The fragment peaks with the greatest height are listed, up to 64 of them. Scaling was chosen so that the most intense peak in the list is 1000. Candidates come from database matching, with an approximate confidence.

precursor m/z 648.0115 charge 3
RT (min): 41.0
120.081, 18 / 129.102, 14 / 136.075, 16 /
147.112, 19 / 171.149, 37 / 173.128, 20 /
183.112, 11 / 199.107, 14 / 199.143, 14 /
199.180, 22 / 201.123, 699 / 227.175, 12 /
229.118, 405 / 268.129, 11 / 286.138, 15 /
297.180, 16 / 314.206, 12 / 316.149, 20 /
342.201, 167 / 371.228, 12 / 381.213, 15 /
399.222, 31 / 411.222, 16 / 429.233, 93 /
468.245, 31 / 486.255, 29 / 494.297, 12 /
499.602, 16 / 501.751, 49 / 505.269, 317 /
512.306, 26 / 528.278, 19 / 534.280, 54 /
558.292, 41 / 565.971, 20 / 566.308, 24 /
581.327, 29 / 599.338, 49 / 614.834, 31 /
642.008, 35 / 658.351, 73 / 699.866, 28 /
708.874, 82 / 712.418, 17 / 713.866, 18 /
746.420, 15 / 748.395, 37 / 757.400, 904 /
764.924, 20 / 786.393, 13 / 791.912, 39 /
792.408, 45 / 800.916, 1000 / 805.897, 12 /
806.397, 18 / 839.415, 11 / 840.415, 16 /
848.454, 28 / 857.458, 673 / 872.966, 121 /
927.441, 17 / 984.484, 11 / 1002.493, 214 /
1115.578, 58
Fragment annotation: {"147.11": "y1", "1002.49": "y9", "501.75": "y9^2", "1115.58": "y10", "558.29": "y10^2", "614.83": "y11^2", "658.35": "y12^2", "708.87": "y13^2", "757.40": "y14^2", "800.92": "y15^2", "534.28": "y15^3", "857.46": "y16^2", "229.12": "b2", "342.20": "b3", "429.23": "b4", "129.10": "y1-H2O", "984.48": "y9-H2O", "699.87": "y13-H2O^2", "748.40": "y14-H2O^2", "791.91": "y15-H2O^2", "792.41": "y15-NH3^2", "848.45": "y16-H2O^2", "411.22": "b4-H2O", "201.12": "a2", "314.21": "a3", "642.01": "precursor-H2O^3", "199.11": "int PT", "199.18": "int II-CO", "227.18": "int II", "268.13": "int SPT-H2O", "286.14": "int SPT", "399.22": "int ISPT", "512.31": "int PTSIL"}
First choice: DIISPTSILPGQRNSSEK
Estimated confidence: 99%
PTMs: none; Chemical formula: C82H140N24O30; Intensity explained: 83%

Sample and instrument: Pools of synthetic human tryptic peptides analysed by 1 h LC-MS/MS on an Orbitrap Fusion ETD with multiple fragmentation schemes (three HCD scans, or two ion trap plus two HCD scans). Fragmentation used: HCD. Source: synthetic peptides.